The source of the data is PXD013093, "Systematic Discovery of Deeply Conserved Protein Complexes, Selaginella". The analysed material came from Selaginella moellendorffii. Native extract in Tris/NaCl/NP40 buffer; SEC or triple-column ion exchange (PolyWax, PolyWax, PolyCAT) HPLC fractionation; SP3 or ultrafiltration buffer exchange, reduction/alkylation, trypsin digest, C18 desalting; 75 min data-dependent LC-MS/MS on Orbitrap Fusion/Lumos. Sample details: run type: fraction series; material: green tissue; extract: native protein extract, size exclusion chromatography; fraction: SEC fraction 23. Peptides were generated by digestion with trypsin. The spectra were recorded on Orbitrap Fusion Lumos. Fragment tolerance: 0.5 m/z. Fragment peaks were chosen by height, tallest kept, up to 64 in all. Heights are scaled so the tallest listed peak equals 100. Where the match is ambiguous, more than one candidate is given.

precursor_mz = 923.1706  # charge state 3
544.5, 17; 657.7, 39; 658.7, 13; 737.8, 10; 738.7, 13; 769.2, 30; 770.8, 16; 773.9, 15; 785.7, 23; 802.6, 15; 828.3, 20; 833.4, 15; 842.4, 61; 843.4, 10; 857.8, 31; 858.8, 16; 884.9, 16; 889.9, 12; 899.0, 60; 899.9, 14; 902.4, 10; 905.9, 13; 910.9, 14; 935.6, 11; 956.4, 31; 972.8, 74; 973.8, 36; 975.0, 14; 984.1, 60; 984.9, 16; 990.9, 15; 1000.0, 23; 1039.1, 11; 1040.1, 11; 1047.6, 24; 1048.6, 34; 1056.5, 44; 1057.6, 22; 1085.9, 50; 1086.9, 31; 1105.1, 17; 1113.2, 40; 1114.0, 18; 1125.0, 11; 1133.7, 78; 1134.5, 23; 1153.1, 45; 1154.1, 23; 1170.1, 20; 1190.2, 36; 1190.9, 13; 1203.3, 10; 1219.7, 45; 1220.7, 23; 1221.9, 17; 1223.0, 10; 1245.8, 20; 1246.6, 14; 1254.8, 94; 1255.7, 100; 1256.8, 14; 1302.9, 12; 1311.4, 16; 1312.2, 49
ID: LM(+15.99)ELGLEPHFLSEGLLDSLLNVAIK [99%]
Modified residues: oxidation on M2
Formula: C126H207N29O38S
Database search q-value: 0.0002
Residues whose order the peaks leave open: L1-G5, P8-G14, N21-I24
Peak identities:
544.5, 17 [y5]; 657.7, 39 [y6]; 658.7, 13 [y6 iso1]; 737.8, 10 [unassigned]; 738.7, 13 [unassigned]; 769.2, 30 [unassigned]; 770.8, 16 [y7]; 773.9, 15 [unassigned]; 785.7, 23 [b14++]; 802.6, 15 [b7]; 828.3, 20 [unassigned]; 833.4, 15 [unassigned]; 842.4, 61 [b15++]; 843.4, 10 [unassigned]; 857.8, 31 [y8]; 858.8, 16 [y8 iso1]; 884.9, 16 [unassigned]; 889.9, 12 [unassigned]; 899.0, 60 [b16++]; 899.9, 14 [unassigned]; 902.4, 10 [unassigned]; 905.9, 13 [unassigned]; 910.9, 14 [unassigned]; 935.6, 11 [unassigned]; 956.4, 31 [b17++]; 972.8, 74 [y9]; 973.8, 36 [y9 iso1]; 975.0, 14 [unassigned]; 984.1, 60 [unassigned]; 984.9, 16 [unassigned]; 990.9, 15 [b18-H2O++]; 1000.0, 23 [b18++]; 1039.1, 11 [unassigned]; 1040.1, 11 [unassigned]; 1047.6, 24 [unassigned]; 1048.6, 34 [y19++]; 1056.5, 44 [unassigned]; 1057.6, 22 [unassigned]; 1085.9, 50 [y10]; 1086.9, 31 [y10 iso1]; 1105.1, 17 [y20++]; 1113.2, 40 [unassigned]; 1114.0, 18 [unassigned]; 1125.0, 11 [unassigned]; 1133.7, 78 [unassigned]; 1134.5, 23 [unassigned]; 1153.1, 45 [unassigned]; 1154.1, 23 [unassigned]; 1170.1, 20 [unassigned]; 1190.2, 36 [unassigned]; 1190.9, 13 [unassigned]; 1203.3, 10 [unassigned]; 1219.7, 45 [unassigned]; 1220.7, 23 [unassigned]; 1221.9, 17 [unassigned]; 1223.0, 10 [unassigned]; 1245.8, 20 [unassigned]; 1246.6, 14 [unassigned]; 1254.8, 94 [unassigned]; 1255.7, 100 [unassigned]; 1256.8, 14 [unassigned]; 1302.9, 12 [unassigned]; 1311.4, 16 [b24++]; 1312.2, 49 [unassigned]